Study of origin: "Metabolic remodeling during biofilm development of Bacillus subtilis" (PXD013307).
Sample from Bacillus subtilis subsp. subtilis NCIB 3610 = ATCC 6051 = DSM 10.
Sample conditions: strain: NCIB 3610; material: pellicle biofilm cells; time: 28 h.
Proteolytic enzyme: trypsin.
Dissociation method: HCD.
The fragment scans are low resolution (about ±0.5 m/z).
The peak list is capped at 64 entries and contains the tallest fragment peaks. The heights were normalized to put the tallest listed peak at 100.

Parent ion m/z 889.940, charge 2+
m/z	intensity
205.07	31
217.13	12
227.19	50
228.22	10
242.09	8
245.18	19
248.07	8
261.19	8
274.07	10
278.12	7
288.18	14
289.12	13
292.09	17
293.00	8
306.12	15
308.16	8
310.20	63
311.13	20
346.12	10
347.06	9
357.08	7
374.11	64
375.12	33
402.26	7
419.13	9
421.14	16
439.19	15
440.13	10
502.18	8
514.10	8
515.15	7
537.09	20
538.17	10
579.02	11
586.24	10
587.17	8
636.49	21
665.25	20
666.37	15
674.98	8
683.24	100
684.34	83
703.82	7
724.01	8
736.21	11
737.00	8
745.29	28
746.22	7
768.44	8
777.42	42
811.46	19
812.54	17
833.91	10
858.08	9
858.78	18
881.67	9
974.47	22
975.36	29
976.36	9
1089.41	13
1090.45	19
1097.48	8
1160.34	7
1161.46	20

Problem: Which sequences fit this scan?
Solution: LIM[+15.9949]GTSADYKPFEYK (0.99)

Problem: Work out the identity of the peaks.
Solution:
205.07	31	n/a
217.13	12	n/a
227.19	50	b2
228.22	10	n/a
242.09	8	n/a
245.18	19	n/a
248.07	8	n/a
261.19	8	n/a
274.07	10	n/a
278.12	7	n/a
288.18	14	n/a
289.12	13	n/a
292.09	17	y2-18
293.00	8	n/a
306.12	15	n/a
308.16	8	n/a
310.20	63	y2
311.13	20	n/a
346.12	10	a3
347.06	9	n/a
357.08	7	b3-17
374.11	64	b3
375.12	33	n/a
402.26	7	n/a
419.13	9	n/a
421.14	16	n/a
439.19	15	y3
440.13	10	n/a
502.18	8	n/a
514.10	8	n/a
515.15	7	n/a
537.09	20	n/a
538.17	10	n/a
579.02	11	n/a
586.24	10	y4
587.17	8	n/a
636.49	21	n/a
665.25	20	n/a
666.37	15	n/a
674.98	8	y11(2+)
683.24	100	y5
684.34	83	n/a
703.82	7	y12(2+)
724.01	8	n/a
736.21	11	n/a
737.00	8	n/a
745.29	28	n/a
746.22	7	n/a
768.44	8	n/a
777.42	42	n/a
811.46	19	y6
812.54	17	n/a
833.91	10	n/a
858.08	9	n/a
858.78	18	n/a
881.67	9	n/a
974.47	22	y7
975.36	29	n/a
976.36	9	n/a
1089.41	13	y8
1090.45	19	n/a
1097.48	8	n/a
1160.34	7	n/a
1161.46	20	n/a

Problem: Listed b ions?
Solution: b2 and b3.

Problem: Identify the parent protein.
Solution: Arginine-binding extracellular protein ArtP (artP, P54535), residues 34 to 48.

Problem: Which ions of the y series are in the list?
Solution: y2, y3, y4, y5, y6, y7, y8, y11 and y12.